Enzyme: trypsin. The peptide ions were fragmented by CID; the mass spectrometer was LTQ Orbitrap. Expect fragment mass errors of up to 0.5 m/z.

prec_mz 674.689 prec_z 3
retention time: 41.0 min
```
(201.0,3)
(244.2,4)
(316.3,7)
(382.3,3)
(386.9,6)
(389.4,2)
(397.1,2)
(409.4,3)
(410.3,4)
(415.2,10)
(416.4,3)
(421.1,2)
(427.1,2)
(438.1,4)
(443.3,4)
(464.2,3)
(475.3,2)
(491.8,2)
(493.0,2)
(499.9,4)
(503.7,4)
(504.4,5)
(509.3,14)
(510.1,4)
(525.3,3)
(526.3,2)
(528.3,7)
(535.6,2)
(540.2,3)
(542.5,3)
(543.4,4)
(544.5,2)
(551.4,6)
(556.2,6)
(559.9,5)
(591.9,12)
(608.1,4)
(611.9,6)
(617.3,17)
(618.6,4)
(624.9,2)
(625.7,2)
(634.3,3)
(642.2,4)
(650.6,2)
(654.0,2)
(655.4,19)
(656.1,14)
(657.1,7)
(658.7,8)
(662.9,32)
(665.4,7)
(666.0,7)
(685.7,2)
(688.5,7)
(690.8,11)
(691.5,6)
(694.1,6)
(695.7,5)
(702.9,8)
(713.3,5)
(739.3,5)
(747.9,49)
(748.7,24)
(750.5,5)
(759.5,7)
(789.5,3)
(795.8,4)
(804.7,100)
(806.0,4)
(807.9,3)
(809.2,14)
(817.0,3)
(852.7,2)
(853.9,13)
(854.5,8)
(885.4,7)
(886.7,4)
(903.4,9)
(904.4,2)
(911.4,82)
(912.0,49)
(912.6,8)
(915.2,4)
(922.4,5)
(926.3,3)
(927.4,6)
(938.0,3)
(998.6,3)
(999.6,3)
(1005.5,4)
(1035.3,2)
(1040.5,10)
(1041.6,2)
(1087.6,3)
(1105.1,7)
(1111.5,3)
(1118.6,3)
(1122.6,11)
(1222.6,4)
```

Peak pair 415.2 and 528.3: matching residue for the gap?
The gap comes to 113.1. The residue that fits is leucine or isoleucine (L/I), residue mass 113.1.

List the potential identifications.
SLDVLNASPLASDVIHAGDK
ID confidence: 99%
Could also be: n/a

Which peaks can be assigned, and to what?
  316.3 b3
  415.2 b4
  509.3 y5-H2O
  510.1 y5-H2O iso1
  528.3 b5
  655.4 y13^2
  690.8 y14^2
  747.9 y15^2
  804.7 y16^2
  853.9 y17^2
  854.5 y8
  911.4 y18^2
  1222.6 y12

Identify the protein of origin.
Ktr system potassium uptake protein A (ktrA, A0A1F2PH29, Acetobacterium wieringae), residues 182 to 201 (not unique: other genes encoding it, 1).